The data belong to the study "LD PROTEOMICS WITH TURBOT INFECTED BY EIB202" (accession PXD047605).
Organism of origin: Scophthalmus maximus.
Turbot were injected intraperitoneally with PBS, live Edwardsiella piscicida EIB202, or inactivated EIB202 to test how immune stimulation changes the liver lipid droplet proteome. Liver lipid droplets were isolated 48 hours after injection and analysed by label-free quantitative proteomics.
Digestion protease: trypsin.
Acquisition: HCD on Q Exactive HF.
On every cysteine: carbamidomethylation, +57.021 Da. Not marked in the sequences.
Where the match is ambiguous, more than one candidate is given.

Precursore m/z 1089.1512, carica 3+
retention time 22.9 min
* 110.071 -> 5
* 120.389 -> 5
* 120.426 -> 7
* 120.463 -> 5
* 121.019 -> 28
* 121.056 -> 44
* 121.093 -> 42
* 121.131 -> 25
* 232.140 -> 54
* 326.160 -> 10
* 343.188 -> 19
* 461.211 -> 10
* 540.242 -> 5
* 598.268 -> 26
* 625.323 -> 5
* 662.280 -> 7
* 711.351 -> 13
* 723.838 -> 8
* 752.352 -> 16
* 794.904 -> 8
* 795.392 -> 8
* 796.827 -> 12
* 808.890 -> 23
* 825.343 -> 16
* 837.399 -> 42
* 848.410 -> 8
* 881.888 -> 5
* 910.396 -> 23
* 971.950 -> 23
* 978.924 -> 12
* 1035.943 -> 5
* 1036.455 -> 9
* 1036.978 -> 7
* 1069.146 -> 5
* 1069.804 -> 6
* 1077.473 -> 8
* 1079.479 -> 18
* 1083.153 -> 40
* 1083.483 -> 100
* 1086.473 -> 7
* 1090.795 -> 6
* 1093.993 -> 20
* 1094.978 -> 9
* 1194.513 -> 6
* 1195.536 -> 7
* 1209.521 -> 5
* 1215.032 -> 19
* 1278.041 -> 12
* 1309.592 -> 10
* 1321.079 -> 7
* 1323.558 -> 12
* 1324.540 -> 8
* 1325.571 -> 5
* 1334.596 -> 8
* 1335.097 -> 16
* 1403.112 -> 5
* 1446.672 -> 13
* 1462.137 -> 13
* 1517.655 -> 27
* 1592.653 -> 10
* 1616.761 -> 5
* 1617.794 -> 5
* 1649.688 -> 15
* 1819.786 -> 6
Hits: {"WRPGQPDAWTNHGLGPGDEDCAHLHNDGR": 0.99}
PTMs: only the fixed ones
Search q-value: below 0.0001
Measured neutral mass: 3264.432 Da
Stretches of unproven order: W1-R2, P3-Q5, P6-D7, A8-W9, P16-D18, C21-A22, N26-D27, G28-R29
Peaks accounted for:
110.071 imm. H
232.140 y2
326.160 b2-NH3
343.188 b2
461.211 y4
540.242 y9 2+
598.268 y5
625.323 b5
662.280 y11 2+
711.351 y6
723.838 b12 2+
752.352 b13 2+
796.827 y14 2+
808.890 b14 2+
825.343 y15 2+
837.399 b7
848.410 y7
881.888 y16 2+
910.396 y17 2+
971.950 b18 2+
978.924 y18 2+
1035.943 y19 2+
1036.455 b19 2+
1077.473 b9-NH3
1079.479 y9
1083.153 precursor-H2O 3+
1083.483 precursor-NH3 3+
1086.473 y20 2+
1093.993 b20 2+
1194.513 y10
1209.521 b22 2+
1215.032 y22 2+
1278.041 b23 2+
1309.592 b11
1321.079 y24 2+
1323.558 y11
1325.571 b24-H2O 2+
1334.596 b24 2+
1335.097 b24 2+ isotope
1403.112 b25 2+
1446.672 b12
1462.137 y27 2+
1517.655 b27 2+
1592.653 y14
1616.761 b14
1649.688 y15
1819.786 y17